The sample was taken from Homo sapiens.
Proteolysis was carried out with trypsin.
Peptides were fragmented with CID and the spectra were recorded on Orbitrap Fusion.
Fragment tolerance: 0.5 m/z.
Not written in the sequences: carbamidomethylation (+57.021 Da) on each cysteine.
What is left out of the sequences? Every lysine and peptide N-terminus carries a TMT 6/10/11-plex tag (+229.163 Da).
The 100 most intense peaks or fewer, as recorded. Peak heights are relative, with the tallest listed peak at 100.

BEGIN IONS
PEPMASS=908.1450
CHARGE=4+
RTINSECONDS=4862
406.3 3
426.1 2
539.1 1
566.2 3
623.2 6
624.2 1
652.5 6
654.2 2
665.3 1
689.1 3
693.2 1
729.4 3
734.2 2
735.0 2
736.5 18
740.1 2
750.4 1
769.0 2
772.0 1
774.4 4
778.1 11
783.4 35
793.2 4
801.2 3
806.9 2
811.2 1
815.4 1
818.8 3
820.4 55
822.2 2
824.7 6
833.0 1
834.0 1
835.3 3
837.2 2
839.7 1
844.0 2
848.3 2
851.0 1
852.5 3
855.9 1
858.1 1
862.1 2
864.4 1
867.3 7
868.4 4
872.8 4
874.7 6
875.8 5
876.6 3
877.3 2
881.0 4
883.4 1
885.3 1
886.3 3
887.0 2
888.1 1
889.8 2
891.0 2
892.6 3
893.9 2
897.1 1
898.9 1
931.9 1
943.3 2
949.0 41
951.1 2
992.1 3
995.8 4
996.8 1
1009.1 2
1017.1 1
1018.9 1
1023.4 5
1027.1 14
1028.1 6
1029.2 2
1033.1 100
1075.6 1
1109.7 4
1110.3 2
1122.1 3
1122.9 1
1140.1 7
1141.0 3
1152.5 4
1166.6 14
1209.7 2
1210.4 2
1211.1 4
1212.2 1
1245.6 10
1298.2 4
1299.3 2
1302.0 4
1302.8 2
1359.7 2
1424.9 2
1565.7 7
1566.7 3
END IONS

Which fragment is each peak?
406.3 y3+; 566.2 y4+; 623.2 y5+; 624.2 y5+ isotope; 736.5 b11++; 783.4 y14++ or y6+; 818.8 y15++; 820.4 b13++; 867.3 y16++; 949.0 b15++; 995.8 y18++; 1027.1 y8+; 1028.1 y8+ isotope; 1033.1 b17++; 1166.6 b20++; 1245.6 b22++; 1298.2 y11+; 1299.3 y11+ isotope; 1302.0 b23++; 1359.7 b24++; 1565.7 y14+; 1566.7 y14+ isotope

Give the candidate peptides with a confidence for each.
CGPCRPEGCPAPAPCPAPGISALDECGCCAR, probability 99%

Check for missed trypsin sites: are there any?
There are none.

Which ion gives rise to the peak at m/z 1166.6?
That's b20++ at m/z 1166.6, in other words the first 20 residues (CGPCRPEGCPAPAPCPAPGI), charge 2+.